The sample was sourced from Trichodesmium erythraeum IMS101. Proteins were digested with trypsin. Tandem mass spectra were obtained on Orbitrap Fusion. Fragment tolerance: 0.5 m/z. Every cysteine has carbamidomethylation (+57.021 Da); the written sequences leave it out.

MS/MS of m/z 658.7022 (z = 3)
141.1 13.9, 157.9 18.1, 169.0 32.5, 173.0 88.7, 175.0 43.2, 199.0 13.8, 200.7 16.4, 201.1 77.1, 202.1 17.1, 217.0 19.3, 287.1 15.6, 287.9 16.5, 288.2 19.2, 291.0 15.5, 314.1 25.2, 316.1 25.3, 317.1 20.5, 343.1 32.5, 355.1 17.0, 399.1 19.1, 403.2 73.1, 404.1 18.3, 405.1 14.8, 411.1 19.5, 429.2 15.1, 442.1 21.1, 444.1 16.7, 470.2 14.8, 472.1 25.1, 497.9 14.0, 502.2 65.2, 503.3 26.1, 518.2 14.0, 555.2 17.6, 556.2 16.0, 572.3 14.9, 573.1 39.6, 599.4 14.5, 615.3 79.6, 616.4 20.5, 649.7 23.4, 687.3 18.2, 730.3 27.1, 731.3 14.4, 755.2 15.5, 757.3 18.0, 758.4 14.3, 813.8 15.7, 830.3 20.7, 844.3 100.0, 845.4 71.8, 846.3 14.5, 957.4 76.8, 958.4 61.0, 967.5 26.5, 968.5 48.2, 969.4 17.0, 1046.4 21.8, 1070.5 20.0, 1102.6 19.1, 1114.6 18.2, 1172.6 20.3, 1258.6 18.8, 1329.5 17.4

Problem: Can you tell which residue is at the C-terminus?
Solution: Arginine, i.e. R.

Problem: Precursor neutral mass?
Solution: The expression (m/z − 1.00728) × 3 evaluates to 1973.085 Da.

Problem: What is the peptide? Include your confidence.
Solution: SIIPAFSSTILNDIVVER (confident, 99%)

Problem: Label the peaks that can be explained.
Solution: a2 at 173.0, y1 at 175.0, b2 at 201.1, b3 at 314.1, y3 at 403.2, y3 iso1 at 404.1, b4 at 411.1, y4 at 502.2, y4 iso1 at 503.3, y5 at 615.3, y5 iso1 at 616.4, y6 at 730.3, y6 iso1 at 731.3, y7 at 844.3, y8 at 957.4, y9 at 1070.5, y11 at 1258.6

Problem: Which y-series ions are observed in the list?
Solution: y1, y3, y4, y5, y6, y7, y8, y9 and y11.

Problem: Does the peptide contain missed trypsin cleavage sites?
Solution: None.

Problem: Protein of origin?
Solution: Uncharacterized protein (Tery_4623, Q10VX9), residues 64 to 81.